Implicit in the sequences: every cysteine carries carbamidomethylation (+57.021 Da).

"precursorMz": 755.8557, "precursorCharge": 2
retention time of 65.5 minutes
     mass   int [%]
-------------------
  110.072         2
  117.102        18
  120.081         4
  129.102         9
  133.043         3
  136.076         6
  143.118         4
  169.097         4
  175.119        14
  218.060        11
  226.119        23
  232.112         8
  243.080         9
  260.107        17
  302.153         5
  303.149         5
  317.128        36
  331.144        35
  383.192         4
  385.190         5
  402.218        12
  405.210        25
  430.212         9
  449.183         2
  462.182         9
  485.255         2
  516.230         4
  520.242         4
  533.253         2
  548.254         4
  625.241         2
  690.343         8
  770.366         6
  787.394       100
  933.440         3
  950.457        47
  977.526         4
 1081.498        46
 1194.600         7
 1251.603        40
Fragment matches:
- y1 +R, 175.119
- y3 +TE, 405.210
- y4 +D, 520.242
- y6 +GL, 690.343
- y7 +P, 787.394
- y8 +Y, 950.457
- y9 +M, 1081.498
- y11 +GL, 1251.603
- b2 +VC, 260.107
- b3 +G, 317.128
- b4 +L, 430.212
- y7-NH3, 770.366
- y8-NH3, 933.440
- a2, 232.112
- a4, 402.218
- internal CG, 218.060
- internal GLM, 302.153
- internal CGL, 331.144
- internal PGLD, 383.192
- internal MYPG, 449.183
- internal CGLM, 462.182
- C(cam) immonium, 133.043
- Y immonium, 136.076
Top candidate: VCGLMYPGLDTER 99%
Formula: C64H103N17O21S2 | Calculated mass: 1509.6956 Da | Cleavages seen: 9 of 12 | Taxon: Dreissena polymorpha | Observed mass: 1509.697 Da | Order not shown by the fragments: V1-C2, G8-L9, T11-E12

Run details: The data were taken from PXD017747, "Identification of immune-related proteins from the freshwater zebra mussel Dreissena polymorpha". Sample organism: Dreissena polymorpha. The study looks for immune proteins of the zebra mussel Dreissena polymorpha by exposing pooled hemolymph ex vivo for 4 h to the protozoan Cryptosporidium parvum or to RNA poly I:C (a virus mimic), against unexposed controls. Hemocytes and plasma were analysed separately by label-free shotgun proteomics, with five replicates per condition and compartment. Digestion of the proteins employed trypsin. These spectra were measured on Q Exactive HF.